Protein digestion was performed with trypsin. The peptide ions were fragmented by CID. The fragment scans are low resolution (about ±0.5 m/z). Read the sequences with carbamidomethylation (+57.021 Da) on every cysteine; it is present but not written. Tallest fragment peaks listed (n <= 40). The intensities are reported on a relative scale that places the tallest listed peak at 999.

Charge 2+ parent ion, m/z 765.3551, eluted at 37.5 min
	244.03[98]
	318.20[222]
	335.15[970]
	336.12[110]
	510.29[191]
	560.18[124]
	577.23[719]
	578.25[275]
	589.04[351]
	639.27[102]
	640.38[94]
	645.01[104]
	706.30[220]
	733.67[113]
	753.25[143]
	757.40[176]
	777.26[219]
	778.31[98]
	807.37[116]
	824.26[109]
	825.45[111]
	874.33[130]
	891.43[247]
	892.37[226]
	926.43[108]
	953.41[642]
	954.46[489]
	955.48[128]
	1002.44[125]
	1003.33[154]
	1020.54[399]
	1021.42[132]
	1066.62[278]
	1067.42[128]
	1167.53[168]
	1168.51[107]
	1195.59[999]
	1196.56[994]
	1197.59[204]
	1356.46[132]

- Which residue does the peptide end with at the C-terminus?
  Arginine, written R.

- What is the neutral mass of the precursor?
  The neutral mass is 1528.696 Da, from (m/z − 1.00728) × 2.

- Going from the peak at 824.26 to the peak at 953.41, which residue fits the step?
  Gap of 129.15 observed, consistent with residue mass 129.04 for glutamate (E).

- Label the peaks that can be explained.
  y2-NH3 (318.20); y2 (335.15); b4 (510.29); y4-NH3 (560.18); y4 (577.23); y4 isotope (578.25); y9 2+ (589.04); b5 (639.27); y5 (706.30); b6 (753.25); y6 (777.26); y6 isotope (778.31); b7-NH3 (807.37); b7 (824.26); y7-NH3 (874.33); y7 (891.43); b8 (953.41); b8 isotope (954.46); y8-H2O (1002.44); y8-NH3 (1003.33); y8 (1020.54); y8 isotope (1021.42); b9 (1066.62); b9 isotope (1067.42); a10 (1167.53); b10 (1195.59)

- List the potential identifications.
  [-17.0265]-QLERENAELECR
Match probability: 0.99

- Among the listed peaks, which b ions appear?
  b4, b5, b6, b7, b8, b9 and b10.

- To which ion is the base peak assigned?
  You are looking at b10 at m/z 1195.59, which corresponds to the first 10 residues (QLERENAELE), charge 1+.

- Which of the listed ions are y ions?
  y2, y4, y5, y6, y7, y8 and y9.

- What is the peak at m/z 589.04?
  Ion y9 2+ is the peak at m/z 589.04: the last 9 residues (RENAELECR), charge 2+.